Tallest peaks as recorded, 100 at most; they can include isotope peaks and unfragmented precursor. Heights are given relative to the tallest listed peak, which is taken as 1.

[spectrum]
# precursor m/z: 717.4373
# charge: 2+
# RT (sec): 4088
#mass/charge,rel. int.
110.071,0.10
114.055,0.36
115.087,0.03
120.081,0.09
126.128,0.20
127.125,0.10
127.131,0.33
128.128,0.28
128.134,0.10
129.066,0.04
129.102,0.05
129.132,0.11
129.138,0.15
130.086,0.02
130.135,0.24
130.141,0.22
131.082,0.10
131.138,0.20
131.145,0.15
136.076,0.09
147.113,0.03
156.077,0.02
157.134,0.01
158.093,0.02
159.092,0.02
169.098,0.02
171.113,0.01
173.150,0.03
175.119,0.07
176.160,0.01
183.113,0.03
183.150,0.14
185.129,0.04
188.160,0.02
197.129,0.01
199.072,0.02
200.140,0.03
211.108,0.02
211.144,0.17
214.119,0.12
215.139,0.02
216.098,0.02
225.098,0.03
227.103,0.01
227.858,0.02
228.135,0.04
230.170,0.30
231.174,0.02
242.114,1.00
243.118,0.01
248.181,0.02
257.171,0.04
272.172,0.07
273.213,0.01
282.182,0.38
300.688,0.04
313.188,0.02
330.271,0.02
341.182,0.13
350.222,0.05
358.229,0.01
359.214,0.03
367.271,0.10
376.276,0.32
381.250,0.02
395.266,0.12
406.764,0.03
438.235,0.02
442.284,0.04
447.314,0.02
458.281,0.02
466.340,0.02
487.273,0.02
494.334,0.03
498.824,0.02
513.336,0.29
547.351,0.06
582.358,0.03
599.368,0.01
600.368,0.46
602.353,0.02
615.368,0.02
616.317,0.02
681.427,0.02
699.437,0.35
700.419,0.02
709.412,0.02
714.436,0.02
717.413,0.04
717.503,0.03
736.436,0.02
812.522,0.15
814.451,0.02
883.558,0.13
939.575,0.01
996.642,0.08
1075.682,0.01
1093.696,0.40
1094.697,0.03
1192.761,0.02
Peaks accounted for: y1 at 376.28 | y2 at 513.34 | y3 at 600.37 | y4 at 699.44 | y5 at 812.52 | y5 2+ at 406.76 | y6 at 883.56 | y6 2+ at 442.28 | y7 at 996.64 | y7 2+ at 498.82 | y8 at 1093.70 | y8 2+ at 547.35 | y9 at 1192.76 | b1 at 114.06 | b2 at 242.11 | b3 at 341.18 | b4 at 438.24 | y3-H2O at 582.36 | y4-H2O at 681.43 | y8-H2O at 1075.68 | a2 at 214.12 | a3 at 313.19 | int. LA-CO at 157.13 | int. PL-CO at 183.15 | int. LA at 185.13 | int. VP at 197.13 | int. QV-CO at 200.14 | int. PL at 211.14 | int. SH at 225.10 | int. QV at 228.14 | int. PLA at 282.18 | int. VPLA at 381.25 | int. PLAI at 395.27 | int. PLAIV at 494.33 | H immonium at 110.07 | whole tag at 230.17 | reporter at 126.13 | reporter at 127.13 | reporter at 127.13 | reporter at 128.13 | reporter at 128.13 | reporter at 129.13 | reporter at 129.14 | reporter at 130.14 | reporter at 130.14 | reporter at 131.14 | reporter at 131.15 | whole tag iso1 at 231.17 | b2 iso1 at 243.12 | y8 iso1 at 1094.70
Hits:
  [+42.0106]-AQVPLAIVSHK[+229.1629] (0.99)
Precursor error: -0.3 ppm
Matched intensity: 83%
Backbone bonds with an ion: 10 of 10
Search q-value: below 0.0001
Species: Drosophila melanogaster
Residues whose order the peaks leave open: none

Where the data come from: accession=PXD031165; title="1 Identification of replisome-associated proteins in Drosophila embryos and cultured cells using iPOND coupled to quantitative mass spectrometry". The biological material was derived from Drosophila melanogaster. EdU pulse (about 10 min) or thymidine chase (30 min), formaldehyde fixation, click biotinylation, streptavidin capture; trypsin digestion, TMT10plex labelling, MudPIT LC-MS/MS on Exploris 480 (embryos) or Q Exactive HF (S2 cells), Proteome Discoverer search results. Experimental condition: extract: iPOND streptavidin pull-down of EdU-labelled nascent chromatin; multiplexed conditions: EdU pulse and thymidine chase replicates. Digest: trypsin. Peptide fragmentation: HCD.